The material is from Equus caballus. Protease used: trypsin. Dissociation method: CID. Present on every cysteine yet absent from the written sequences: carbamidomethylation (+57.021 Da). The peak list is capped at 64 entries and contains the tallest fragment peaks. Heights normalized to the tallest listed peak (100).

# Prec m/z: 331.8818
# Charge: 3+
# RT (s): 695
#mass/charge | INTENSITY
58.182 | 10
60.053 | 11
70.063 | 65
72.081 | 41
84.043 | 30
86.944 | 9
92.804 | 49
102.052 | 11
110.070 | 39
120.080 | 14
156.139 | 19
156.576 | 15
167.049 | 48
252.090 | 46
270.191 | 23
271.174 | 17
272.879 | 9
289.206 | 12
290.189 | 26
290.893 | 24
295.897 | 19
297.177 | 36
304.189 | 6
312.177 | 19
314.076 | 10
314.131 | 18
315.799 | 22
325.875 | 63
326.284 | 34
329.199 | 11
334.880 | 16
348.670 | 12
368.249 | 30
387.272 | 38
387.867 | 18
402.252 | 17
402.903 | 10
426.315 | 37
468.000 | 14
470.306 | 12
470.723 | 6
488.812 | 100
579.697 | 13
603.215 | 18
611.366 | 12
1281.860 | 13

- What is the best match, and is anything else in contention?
  RLISHVIR
Est. probability: 0.95

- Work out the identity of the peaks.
  y3 387.272 | y5 611.366 | b2 270.191 | b4 470.306 | b5++ 304.189 | y2-NH3 271.174 | y5-H2O++ 297.177 | precursor-H2O+++ 325.875 | imm. V 72.081 | imm. H 110.070

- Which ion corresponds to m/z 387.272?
  Identity of m/z 387.272: y3 - the last 3 residues (VIR), charge 1+.